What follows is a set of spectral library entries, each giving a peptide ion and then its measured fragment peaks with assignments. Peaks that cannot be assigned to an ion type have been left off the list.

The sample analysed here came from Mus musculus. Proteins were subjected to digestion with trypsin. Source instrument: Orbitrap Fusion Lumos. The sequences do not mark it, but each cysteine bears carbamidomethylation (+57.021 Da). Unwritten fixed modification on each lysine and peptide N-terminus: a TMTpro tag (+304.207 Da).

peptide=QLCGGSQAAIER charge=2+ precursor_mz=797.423
	{175.120, 1000} <y1>
	{433.276, 583} <b1>
	{305.216, 307} <whole tag>
	{1049.492, 298} <y10 isotope>
	{1048.495, 275} <y10>
	{546.361, 274} <b2>
	{889.462, 272} <b6-H2O>
	{405.280, 213} <a1>
	{287.136, 207} <y2-NH3>
	{888.452, 200} <y9>
	{1161.563, 192} <y11>
	{706.392, 191} <b3>
	{101.072, 134} <immonium Q>
	{304.162, 131} <y2>
	{559.322, 126} <y5>
	{400.218, 108} <y3-NH3>
	{820.437, 105} <b5>
	{488.284, 90} <y4>
	{362.112, 84} <internal-CGGS>
	{417.240, 78} <y3>
	{688.379, 68} <b3-H2O>
ID confidence: 99%

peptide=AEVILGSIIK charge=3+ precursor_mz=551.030
	{604.366, 1000} <b3>
	{717.451, 773} <b4>
	{564.407, 592} <y2>
	{451.322, 552} <y1>
	{505.295, 430} <b2>
	{956.575, 140} <b7-H2O>
	{576.369, 112} <a3>
	{240.136, 98} <internal-LGS-H2O>
	{305.216, 80} <whole tag>
	{376.253, 77} <b1>
	{830.532, 76} <b5>
	{348.258, 59} <a1>
	{258.146, 56} <internal-LGS>
	{477.303, 55} <a2>
	{689.459, 55} <a4>
	{821.552, 47} <y5>
	{887.560, 43} <b6>
ID confidence: 99%

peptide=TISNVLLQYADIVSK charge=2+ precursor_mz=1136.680
	{819.493, 1000} <b5>
	{720.424, 786} <b4>
	{451.323, 729} <y1>
	{932.574, 716} <b6>
	{406.265, 701} <b1>
	{538.355, 659} <y2>
	{305.214, 471} <whole tag>
	{637.425, 471} <y3>
	{519.352, 334} <b2>
	{1045.656, 313} <b7>
	{750.509, 298} <y4>
	{791.496, 240} <a5>
	{606.386, 240} <b3>
	{865.537, 180} <y5>
	{1173.708, 165} <b8>
	{136.076, 145} <immonium Y>
	{702.410, 131} <b4-H2O>
	{1210.667, 113} <y8-NH3>
	{936.565, 106} <y6>
	{1099.639, 93} <y7>
	{1227.694, 87} <y8>
ID confidence: 99%

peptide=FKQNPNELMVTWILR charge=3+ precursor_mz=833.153
	{175.120, 1000} <y1>
	{1371.751, 992} <y11>
	{120.081, 701} <immonium F>
	{563.851, 632} <b4^2>
	{305.217, 444} <whole tag>
	{918.530, 432} <y7>
	{733.920, 375} <b7^2>
	{790.461, 364} <b8^2>
	{1031.611, 357} <y8>
	{787.495, 305} <y6>
	{452.285, 280} <b1>
	{1485.791, 277} <y12>
	{1274.695, 258} <y10>
	{688.423, 257} <y5>
	{1160.650, 243} <y9>
	{855.988, 228} <b9^2>
	{341.148, 189} <internal-PNE>
	{159.092, 182} <immonium W>
	{669.403, 181} <b6^2>
	{424.294, 162} <a1>
	{506.829, 155} <b3^2>
	{101.072, 153} <immonium Q>
	{1143.610, 144} <y9-NH3>
	{1613.848, 143} <y13>
	{288.207, 140} <y2>
	{1012.652, 132} <b3>
	{587.377, 130} <y4>
	{104.053, 129} <immonium M>
ID confidence: 99%

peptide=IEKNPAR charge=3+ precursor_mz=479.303
	{175.120, 1000} <y1>
	{547.349, 718} <b2>
	{343.213, 358} <y3>
	{305.217, 319} <whole tag>
	{490.328, 281} <b3^2>
	{326.183, 234} <y3-NH3>
	{418.301, 212} <b1>
	{440.229, 192} <y4-NH3>
	{112.088, 147} <immonium R-NH3>
	{457.255, 129} <y4>
	{158.093, 123} <y1-NH3>
	{1018.595, 95} <y6>
	{390.306, 83} <a1>
ID confidence: 99%